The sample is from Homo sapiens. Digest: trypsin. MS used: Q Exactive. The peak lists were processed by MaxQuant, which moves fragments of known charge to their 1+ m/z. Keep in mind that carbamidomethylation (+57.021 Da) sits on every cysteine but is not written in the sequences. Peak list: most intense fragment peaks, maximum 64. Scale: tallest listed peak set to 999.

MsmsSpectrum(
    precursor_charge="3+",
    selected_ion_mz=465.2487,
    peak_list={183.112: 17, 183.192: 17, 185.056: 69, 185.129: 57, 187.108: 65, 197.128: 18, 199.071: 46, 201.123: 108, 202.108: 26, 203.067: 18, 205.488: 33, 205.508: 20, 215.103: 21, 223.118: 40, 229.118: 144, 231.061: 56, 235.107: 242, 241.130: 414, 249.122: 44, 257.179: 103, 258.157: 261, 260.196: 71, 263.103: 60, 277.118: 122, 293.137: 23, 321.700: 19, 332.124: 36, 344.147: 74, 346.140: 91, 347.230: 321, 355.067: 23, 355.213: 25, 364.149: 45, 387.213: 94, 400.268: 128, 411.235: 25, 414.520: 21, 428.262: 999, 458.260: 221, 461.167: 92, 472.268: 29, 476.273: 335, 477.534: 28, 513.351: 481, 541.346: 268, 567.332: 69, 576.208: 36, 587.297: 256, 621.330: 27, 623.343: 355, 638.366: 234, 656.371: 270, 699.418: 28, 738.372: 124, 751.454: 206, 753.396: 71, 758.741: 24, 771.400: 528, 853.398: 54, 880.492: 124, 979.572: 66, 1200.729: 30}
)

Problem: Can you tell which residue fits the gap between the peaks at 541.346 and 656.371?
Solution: A difference of 115.025 is observed; it matches aspartate (D), residue mass 115.027.

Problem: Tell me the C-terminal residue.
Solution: The residue is lysine (K).

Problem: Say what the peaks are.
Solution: 260.196 -> y2+ +LK | 347.230 -> y3+ +S | 476.273 -> y4+ +E | 623.343 -> y5+ +F | 738.372 -> y6+ +D | 853.398 -> y7+ +D | 258.157 -> b2+ +TR | 428.262 -> b4+ +LG | 541.346 -> b5+ +L | 656.371 -> b6+ +D | 771.400 -> b7+ +D | 458.260 -> y4-H2O+ | 241.130 -> b2-NH3+ | 411.235 -> b4-NH3+ | 638.366 -> b6-H2O+ | 753.396 -> b7-H2O+ | 400.268 -> a4+ | 513.351 -> a5+ | 183.112 -> int. SL-H2O | 201.123 -> int. SL | 203.067 -> int. DD-CO | 229.118 -> int. LD | 231.061 -> int. DD | 235.107 -> int. DF-CO | 249.122 -> int. FE-CO | 263.103 -> int. DF | 277.118 -> int. FE | 344.147 -> int. LDD | 346.140 -> int. FES-H2O | 364.149 -> int. FES

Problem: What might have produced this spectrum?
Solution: TRLGLDDFESLK (high)

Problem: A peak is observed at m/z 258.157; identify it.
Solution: m/z 258.157 is labelled b2+, which refers to the first 2 residues (TR), charge 1+.